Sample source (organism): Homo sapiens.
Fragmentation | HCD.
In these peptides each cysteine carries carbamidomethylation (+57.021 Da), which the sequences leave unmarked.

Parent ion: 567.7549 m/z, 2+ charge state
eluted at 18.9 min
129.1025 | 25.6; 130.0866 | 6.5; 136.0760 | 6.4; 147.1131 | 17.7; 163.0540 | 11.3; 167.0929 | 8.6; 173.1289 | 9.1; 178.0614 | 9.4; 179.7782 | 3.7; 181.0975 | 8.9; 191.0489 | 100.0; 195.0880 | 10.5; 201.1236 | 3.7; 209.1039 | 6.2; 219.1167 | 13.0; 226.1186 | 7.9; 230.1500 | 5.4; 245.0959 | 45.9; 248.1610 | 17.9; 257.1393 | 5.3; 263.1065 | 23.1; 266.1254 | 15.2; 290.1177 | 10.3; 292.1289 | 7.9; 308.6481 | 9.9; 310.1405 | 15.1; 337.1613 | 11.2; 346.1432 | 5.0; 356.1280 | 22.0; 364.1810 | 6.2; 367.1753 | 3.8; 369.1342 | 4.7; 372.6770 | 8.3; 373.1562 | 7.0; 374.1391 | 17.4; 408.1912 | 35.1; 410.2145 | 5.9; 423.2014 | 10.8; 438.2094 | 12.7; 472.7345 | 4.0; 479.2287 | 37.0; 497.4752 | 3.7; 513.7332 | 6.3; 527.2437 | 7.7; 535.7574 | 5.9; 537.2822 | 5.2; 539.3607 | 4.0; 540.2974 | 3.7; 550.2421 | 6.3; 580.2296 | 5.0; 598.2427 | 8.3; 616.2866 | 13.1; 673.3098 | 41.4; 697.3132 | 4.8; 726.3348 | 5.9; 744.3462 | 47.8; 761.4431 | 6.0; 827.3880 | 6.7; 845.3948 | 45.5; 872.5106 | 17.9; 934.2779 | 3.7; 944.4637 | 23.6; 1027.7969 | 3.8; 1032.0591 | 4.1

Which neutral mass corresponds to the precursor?
It comes to 1133.495 Da, via (m/z − 1.00728) × 2.

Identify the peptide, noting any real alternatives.
* [Carbamyl]-M[Oxidation]VTAGHACTK (confident)

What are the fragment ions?
147.11	y_1
248.16	y_2
408.19	y_3
479.23	y_4
616.29	y_5
308.65	y_5++
673.31	y_6
337.16	y_6++
744.35	y_7
372.68	y_7++
845.39	y_8
423.20	y_8++
944.46	y_9
472.73	y_9++
191.05	b_1
290.12	b_2
129.10	y_1-H2O
130.09	y_1-NH3
230.15	y_2-H2O
726.33	y_7-H2O
827.39	y_8-H2O
226.12	b_2-CH4SO
373.16	b_3-H2O
163.05	a_1
535.76	parent-CH4SO++
167.09	int(GH-CO)
173.13	int(VT-CO)
195.09	int(GH)
201.12	int(VT)
209.10	int(HA)
266.13	int(AGH)
367.18	int(TAGH)
369.13	int(HAC)

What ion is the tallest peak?
It is b_1 at m/z 191.0489: the first residue (M), charge 1+.